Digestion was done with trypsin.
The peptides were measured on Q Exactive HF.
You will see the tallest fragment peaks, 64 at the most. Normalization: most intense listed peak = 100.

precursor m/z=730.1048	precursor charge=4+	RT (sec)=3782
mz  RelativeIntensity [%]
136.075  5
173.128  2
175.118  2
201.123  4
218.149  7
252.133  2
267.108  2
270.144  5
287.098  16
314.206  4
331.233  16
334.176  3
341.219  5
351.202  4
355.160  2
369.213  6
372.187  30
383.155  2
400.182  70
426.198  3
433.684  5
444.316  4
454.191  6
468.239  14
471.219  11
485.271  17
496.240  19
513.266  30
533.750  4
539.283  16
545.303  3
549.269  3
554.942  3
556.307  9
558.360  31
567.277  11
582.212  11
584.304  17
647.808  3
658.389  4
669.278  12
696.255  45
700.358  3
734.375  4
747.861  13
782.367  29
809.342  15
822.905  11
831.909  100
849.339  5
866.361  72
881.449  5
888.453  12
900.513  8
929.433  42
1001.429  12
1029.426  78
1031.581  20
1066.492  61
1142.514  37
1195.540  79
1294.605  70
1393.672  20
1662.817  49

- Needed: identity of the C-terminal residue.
  R (arginine).

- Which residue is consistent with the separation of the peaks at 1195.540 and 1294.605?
  The distance between the peaks is 99.065, which fits the residue mass of valine (V), 99.068.

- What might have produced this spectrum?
  HEDAENIGYIIPATVVEHFISDYER
Certainty: high, 99%

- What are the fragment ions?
  136.075 → imm Y
173.128 → int TV-CO
175.118 → y1
201.123 → int TV
252.133 → int PAT-H2O
267.108 → b2
270.144 → int PAT
334.176 → int IGY
369.213 → int PATV
433.684 → b8 2+
533.750 → y8 2+
554.942 → y14 3+
582.212 → b5
647.808 → y10 2+
669.278 → y5
696.255 → b6
747.861 → y12 2+
782.367 → y6
809.342 → b7
822.905 → y14-H2O 2+
831.909 → y14 2+
849.339 → b8-NH3
866.361 → b8
888.453 → y15 2+
929.433 → y7
1001.429 → a9
1029.426 → b9
1066.492 → y8
1142.514 → b10
1195.540 → y9
1294.605 → y10
1393.672 → y11
1662.817 → y14

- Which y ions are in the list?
  y1, y5, y6, y7, y8, y9, y10, y11, y12, y14 and y15.

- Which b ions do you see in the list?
  b2, b5, b6, b7, b8, b9 and b10.

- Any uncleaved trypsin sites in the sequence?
  None were missed.

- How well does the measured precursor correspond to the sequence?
  m/z calculated: 730.1055. Resulting error: -1.0 ppm.